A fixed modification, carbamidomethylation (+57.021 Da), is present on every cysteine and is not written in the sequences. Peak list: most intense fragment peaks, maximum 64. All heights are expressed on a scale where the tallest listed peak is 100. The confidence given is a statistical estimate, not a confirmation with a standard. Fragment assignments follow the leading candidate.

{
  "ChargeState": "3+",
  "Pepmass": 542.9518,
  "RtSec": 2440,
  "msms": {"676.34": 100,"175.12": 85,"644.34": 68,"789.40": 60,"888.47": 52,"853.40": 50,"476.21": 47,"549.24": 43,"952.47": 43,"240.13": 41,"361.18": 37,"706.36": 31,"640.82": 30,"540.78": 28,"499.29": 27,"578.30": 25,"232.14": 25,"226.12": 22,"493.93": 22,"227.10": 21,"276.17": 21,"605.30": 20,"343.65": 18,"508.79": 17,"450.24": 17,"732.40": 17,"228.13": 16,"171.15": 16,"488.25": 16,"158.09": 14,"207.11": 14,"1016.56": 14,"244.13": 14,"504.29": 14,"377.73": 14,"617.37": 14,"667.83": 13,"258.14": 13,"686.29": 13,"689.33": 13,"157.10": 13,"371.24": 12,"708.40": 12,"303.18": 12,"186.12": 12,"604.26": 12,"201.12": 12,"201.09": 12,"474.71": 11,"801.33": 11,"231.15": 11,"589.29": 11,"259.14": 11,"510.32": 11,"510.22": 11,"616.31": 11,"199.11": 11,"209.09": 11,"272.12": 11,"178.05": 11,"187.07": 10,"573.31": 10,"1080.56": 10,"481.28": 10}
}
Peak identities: 175.12 y_1+, 303.18 y_2+, 450.24 y_3+, 578.30 y_4+, 706.36 y_5+, 853.40 y_6+, 952.47 y_7+, 1080.56 y_8+, 540.78 y_8++, 605.30 y_9++, 640.82 y_10++, 676.34 y_11++, 493.93 y_12+++, 276.17 b_2+, 158.09 y_1-NH3+, 689.33 y_5-NH3+, 789.40 y_6-CH4SO+, 888.47 y_7-CH4SO+, 1016.56 y_8-CH4SO+, 508.79 y_8-CH4SO++, 573.31 y_9-CH4SO++, 644.34 y_11-CH4SO++, 667.83 y_11-NH3++, 259.14 b_2-NH3+, 272.12 int. AAE
Best candidate: FKAAEKVM(ox)QQFQR (very high)
Modifications: oxidation on M8; Molecular formula: C72H115N21O20S; Calculated monoisotopic mass: 1625.8348 Da; Error: -0.8 ppm; Backbone bonds with an ion: 12 of 12; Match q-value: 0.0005; From protein: Amyloid-beta precursor-like protein (Q06BR2); Position in protein: 238-250; Neutral mass: 1625.834 Da; Stretches of unproven order: none

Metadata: Species listed for the study: Homo sapiens and Doryteuthis pealeii. The proteins were cleaved with trypsin. The instrument in this experiment was Orbitrap Exploris 480; ions were fragmented by HCD.